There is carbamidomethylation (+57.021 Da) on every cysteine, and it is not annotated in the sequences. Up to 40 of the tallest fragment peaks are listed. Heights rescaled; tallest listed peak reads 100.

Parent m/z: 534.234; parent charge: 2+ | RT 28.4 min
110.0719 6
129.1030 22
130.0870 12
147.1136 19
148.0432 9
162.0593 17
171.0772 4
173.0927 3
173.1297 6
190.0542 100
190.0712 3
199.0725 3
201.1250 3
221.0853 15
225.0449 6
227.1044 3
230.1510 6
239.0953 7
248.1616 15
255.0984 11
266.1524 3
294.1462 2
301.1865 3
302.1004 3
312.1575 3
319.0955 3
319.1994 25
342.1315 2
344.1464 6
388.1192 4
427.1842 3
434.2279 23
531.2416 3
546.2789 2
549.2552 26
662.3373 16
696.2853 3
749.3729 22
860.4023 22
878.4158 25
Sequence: (carb)-M(ox)QSLDDATK
Confidence: 90%
Modified residues: carbamylation on the N-terminus and oxidation on M1
Bond coverage: 7 of 8
Protein match: Spindle assembly abnormal protein 6 homolog (SASS6, Q6UVJ0)
Residues: 168-176
Species: Homo sapiens
Precursor neutral mass: 1066.453 Da
Ions assigned: 129.1030 is y1-H2O, 130.0870 is y1-NH3, 147.1136 is y1, 173.0927 is internal-AT, 173.1297 is internal-SL-CO, 201.1250 is internal-SL, 230.1510 is y2-H2O, 248.1616 is y2, 301.1865 is y3-H2O, 302.1004 is internal-DDA, 319.1994 is y3, 344.1464 is internal-LDD, 434.2279 is y4, 531.2416 is y5-H2O, 549.2552 is y5, 662.3373 is y6, 749.3729 is y7, 860.4023 is y8-NH3

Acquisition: The sample was sourced from Homo sapiens. Fragmented using HCD.